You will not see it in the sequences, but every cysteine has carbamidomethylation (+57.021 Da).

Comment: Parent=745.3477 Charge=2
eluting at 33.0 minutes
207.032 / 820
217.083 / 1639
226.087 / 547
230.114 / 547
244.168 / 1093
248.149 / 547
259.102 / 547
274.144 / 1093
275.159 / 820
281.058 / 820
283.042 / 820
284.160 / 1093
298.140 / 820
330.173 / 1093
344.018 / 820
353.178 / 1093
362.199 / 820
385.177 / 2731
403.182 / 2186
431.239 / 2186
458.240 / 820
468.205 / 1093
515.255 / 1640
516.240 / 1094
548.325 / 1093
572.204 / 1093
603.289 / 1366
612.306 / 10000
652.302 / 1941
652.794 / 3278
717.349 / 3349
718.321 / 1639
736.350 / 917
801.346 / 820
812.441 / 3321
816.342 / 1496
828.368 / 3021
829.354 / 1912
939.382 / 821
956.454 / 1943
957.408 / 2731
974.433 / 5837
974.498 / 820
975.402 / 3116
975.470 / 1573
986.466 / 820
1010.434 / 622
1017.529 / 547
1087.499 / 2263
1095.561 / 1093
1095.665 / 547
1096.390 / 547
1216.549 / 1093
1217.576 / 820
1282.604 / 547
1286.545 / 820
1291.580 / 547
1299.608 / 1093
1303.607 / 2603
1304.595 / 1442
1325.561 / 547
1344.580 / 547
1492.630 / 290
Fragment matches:
- 431.239: y3
- 603.289: y5
- 974.433: y8
- 1087.499: y9
- 1216.549: y10
- 1303.607: y11
- 652.302: y11^2
- 274.144: b3
- 403.182: b4
- 828.368: y7-NH3
- 957.408: y8-NH3
- 1286.545: y11-NH3
- 385.177: b4-H2O
- 1325.561: b12-H2O
- 736.350: precursor-H2O^2
Call: SVSEIEQNGDHFK
Reliability: 0.99
Other contenders: none close
PTMs: none | Calculated monoisotopic mass: 1488.6845 Da | Precursor mass error: -2.4 ppm | Backbone bonds with an ion: 6 of 12 | Measured neutral mass: 1488.681 Da | Stretches of unproven order: S1-V2, E6-N8, G9-D10, H11-K13

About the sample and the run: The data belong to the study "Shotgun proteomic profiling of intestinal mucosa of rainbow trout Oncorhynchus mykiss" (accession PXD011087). The biological material was derived from Oncorhynchus mykiss. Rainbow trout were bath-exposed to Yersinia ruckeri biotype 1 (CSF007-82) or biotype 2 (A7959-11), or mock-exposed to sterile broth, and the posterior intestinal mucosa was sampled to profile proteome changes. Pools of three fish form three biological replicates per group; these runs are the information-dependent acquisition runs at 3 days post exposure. Digestion enzyme: trypsin. The instrument was TripleTOF 5600.